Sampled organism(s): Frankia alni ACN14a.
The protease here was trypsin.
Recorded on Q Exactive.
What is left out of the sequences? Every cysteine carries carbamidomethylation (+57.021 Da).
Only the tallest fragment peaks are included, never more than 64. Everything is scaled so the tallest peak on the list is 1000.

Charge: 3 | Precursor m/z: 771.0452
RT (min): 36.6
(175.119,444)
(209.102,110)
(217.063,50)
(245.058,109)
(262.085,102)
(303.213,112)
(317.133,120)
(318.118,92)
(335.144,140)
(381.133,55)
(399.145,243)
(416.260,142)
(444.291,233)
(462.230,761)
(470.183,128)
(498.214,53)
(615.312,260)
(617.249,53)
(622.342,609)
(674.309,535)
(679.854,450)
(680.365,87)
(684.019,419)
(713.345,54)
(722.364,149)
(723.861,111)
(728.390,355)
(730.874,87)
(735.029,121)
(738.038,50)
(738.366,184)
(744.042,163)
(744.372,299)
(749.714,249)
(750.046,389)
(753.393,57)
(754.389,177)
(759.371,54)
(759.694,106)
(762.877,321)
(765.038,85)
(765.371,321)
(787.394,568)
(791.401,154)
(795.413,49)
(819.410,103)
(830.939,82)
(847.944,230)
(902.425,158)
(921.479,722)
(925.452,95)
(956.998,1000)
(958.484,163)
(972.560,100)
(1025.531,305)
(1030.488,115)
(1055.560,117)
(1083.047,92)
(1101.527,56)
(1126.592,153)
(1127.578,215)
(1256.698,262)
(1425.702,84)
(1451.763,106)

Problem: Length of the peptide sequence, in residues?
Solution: A total of 21 residues.

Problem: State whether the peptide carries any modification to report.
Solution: Yes, this peptide carries oxidation on M1.

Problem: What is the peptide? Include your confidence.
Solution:
- M[+15.9949]NHAFIRPGGLAQDLPDGTER, probability 99%

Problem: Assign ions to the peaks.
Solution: y1 at 175.119, internal-HA at 209.102, b2-NH3 at 245.058, b2 at 262.085, b3-CH4SO at 335.144, b3-H2O at 381.133, b3 at 399.145, y4 at 462.230, b4 at 470.183, b5 at 617.249, y6 at 674.309, y19 3+ at 684.019, y14 2+ at 713.345, precursor-CH4SO 3+ at 749.714, precursor-CH4SO 3+ isotope at 750.046, b14 2+ at 762.877, precursor-H2O 3+ at 765.038, precursor-NH3 3+ at 765.371, y7 at 787.394, y15 2+ at 791.401, b15 2+ at 819.410, y16 2+ at 847.944, y8 at 902.425, y17 2+ at 921.479, b17 2+ at 925.452, y18 2+ at 956.998, y19 2+ at 1025.531, y9 at 1030.488, y10 at 1101.527, y14 at 1425.702